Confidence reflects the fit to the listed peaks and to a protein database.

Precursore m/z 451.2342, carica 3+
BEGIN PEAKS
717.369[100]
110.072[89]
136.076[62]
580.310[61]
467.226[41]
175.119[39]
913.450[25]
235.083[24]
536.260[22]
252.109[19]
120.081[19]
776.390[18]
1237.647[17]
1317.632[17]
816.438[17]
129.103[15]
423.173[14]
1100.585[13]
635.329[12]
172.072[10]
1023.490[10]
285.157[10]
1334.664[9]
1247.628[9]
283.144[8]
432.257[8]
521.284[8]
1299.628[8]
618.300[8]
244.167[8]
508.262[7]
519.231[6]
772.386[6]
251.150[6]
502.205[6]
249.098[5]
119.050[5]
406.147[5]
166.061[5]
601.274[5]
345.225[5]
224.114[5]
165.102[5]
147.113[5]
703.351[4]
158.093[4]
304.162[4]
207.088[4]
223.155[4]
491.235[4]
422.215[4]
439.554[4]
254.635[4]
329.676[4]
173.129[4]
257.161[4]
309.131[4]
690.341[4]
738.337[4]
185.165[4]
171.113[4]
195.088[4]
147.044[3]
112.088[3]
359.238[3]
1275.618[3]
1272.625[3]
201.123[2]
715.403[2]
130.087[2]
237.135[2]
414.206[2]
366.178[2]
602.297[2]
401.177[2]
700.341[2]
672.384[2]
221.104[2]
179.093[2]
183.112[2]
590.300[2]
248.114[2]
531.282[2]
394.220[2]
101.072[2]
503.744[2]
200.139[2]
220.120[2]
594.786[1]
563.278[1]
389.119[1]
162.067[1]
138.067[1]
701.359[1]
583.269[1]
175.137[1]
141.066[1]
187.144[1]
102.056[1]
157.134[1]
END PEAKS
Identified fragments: 175.12 y_1 +R | 304.16 y_2 +E | 467.23 y_3 +Y | 580.31 y_4 +L | 717.37 y_5 +H | 816.44 y_6 +V | 1100.59 y_9 +GNI | 1237.65 y_10 +H | 252.11 b_2 +NH | 309.13 b_3 +G | 423.17 b_4 +N | 536.26 b_5 +I | 635.33 b_6 +V | 772.39 b_7 +H | 158.09 y_1-NH3 | 563.28 y_4-NH3 | 700.34 y_5-NH3 | 235.08 b_2-NH3 | 406.15 b_4-NH3 | 519.23 b_5-NH3 | 618.30 b_6-NH3 | 224.11 a_2 | 508.26 a_5 | 172.07 internal GN | 195.09 internal HG | 223.16 internal HL-CO | 237.14 internal VH | 251.15 internal HL | 285.16 internal GNI | 422.22 internal HGNI | 102.06 imm(E) | 110.07 imm(H) | 112.09 imm(R-NH3) | 136.08 imm(Y)
Call: NHGNIVHLYER
Confidence: high, 99%
Explained intensity: 67%; Bonds covered: 10 of 10; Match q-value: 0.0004; Protein match: Pyruvate carboxylase (SMACR_05967, A0A8S8ZUM7); Residues: 240-250; Protein's organism: Sordaria macrospora; Specificity: one end was not made by the enzyme

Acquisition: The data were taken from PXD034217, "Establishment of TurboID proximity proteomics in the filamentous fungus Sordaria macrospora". organism=Sordaria macrospora. The study establishes TurboID-based proximity labeling (BioID) in the filamentous fungus Sordaria macrospora, using the STRIPAK complex interactor SCI1 as bait. Four biological replicates of a deletion strain complemented with SCI1-TurboID and four of a control strain expressing free TurboID were biotin-boosted, and biotinylated proteins were affinity-enriched and quantified label-free. Sample details: material: mycelium; medium: Sordaria Westergaard's medium with 50 nM biotin and 40 mg/L arginine; time: 4 days growth; treatment: biotin boost 10 µM, 30 min; extract: biotin affinity purification (Strep-Tactin). Protein cleavage by trypsin. Acquisition was done on Q Exactive HF. The peak lists were processed by MaxQuant, which moves fragments of known charge to their 1+ m/z.